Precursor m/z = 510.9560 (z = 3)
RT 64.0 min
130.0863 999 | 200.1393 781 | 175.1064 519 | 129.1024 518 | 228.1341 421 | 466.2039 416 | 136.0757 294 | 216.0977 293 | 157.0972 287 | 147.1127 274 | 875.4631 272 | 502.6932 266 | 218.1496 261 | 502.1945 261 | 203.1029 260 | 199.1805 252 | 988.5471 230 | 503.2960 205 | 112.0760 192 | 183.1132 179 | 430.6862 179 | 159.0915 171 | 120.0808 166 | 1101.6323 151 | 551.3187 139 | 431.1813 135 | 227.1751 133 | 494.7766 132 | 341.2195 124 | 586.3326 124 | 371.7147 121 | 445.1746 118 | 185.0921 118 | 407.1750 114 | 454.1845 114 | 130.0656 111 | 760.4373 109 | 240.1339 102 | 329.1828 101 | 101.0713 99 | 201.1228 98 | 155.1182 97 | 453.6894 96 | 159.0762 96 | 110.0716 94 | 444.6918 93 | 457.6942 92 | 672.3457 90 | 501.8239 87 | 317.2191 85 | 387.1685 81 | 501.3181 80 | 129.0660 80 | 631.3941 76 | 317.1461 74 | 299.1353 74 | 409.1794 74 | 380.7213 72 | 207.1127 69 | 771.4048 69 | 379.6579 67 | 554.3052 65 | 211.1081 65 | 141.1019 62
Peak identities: y(1) +K at 147.1127, y(2) +A at 218.1496, y(3) +V at 317.2191, y(4) +W at 503.2960, y(5) +K at 631.3941, y(6) +E at 760.4373, y(6)++ at 380.7213, y(7) +D at 875.4631, y(8) +L at 988.5471, y(8)++ at 494.7766, y(9) +L at 1101.6323, y(9)++ at 551.3187, b(2) +TT at 203.1029, b(3) +N at 317.1461, y(1)-H2O at 129.1024, y(1)-NH3 at 130.0863, y(2)-H2O at 200.1393, y(2)-NH3 at 201.1228, y(6)-H2O++ at 371.7147, b(2)-H2O at 185.0921, b(3)-H2O at 299.1353, a(2) at 175.1064, int(TNI) at 329.1828, int(NIL) at 341.2195, imm(W) at 159.0915
Rank 1: TTNILLDEKWVAK [secure, 99%]
Modified residues: none; Error: +0.5 ppm

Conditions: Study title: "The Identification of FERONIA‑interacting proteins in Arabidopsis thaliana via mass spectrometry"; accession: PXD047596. Sample from Arabidopsis thaliana. Cleaved with trypsin. MS/MS on Q Exactive HF-X, fragmentation by HCD.